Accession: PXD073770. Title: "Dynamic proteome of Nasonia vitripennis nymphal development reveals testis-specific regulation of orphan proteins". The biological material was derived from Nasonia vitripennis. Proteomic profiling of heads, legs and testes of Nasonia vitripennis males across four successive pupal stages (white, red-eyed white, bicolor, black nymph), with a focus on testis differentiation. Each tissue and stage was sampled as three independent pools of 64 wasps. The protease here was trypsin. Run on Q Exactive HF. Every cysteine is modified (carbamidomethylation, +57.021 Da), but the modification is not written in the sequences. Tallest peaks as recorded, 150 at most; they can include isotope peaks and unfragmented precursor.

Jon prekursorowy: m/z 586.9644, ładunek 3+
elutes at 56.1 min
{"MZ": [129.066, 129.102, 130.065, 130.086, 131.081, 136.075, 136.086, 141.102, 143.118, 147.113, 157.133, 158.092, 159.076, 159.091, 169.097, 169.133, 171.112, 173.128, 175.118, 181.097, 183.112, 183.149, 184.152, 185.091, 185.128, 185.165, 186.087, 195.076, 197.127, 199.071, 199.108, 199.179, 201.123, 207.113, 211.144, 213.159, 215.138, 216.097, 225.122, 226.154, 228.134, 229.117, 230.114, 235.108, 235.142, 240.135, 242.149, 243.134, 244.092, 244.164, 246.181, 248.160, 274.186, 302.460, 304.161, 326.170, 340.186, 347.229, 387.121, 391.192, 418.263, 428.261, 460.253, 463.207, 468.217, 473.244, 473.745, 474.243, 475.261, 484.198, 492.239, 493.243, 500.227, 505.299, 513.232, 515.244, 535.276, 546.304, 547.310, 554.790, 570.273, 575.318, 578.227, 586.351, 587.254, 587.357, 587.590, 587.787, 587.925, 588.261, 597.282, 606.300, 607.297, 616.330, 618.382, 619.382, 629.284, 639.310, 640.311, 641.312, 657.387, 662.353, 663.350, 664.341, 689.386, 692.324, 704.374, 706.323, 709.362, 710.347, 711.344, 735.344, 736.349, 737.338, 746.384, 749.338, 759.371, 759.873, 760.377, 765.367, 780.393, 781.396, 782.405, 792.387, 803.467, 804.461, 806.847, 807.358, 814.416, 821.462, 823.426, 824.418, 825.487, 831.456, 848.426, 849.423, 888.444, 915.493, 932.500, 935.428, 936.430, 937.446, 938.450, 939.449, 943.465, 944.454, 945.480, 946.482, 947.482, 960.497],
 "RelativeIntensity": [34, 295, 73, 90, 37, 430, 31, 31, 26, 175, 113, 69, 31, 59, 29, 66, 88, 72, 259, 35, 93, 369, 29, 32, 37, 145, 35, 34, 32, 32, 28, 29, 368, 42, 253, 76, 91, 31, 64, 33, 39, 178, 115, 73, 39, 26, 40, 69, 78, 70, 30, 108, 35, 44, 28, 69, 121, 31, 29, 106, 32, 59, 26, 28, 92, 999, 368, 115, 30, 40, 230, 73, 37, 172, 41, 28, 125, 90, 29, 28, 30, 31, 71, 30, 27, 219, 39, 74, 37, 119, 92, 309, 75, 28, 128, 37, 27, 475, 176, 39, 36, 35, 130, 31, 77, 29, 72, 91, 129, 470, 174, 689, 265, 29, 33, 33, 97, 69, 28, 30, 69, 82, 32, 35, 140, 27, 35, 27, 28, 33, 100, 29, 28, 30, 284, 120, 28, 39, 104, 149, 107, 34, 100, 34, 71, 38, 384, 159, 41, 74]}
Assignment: ASENLNPTENAISAVTK (confidence 90%)
Molecular formula: C73H123N21O29
Error: -4.6 ppm
From protein: TOG domain-containing protein (100114314, A0A7M7G908)
Location: 958-974
Organism: Nasonia vitripennis
Labelled peaks:
mz,ion
129.10,y1-H2O
130.09,y1-NH3
131.08,a2
147.11,y1
159.08,b2
201.12,y4-NH3++
248.16,y2
347.23,y3
418.26,y4
505.30,y5
515.24,b5
618.38,y6
619.38,y6 isotope
629.28,b6
803.47,y8
932.50,y9
Probable co-eluting peptide: LDPLEACISR (2+, m/z 587.30): y1 175.12, b2 229.12, b3 326.17, y5 606.30, y6 735.34, y7 848.43, y8 945.48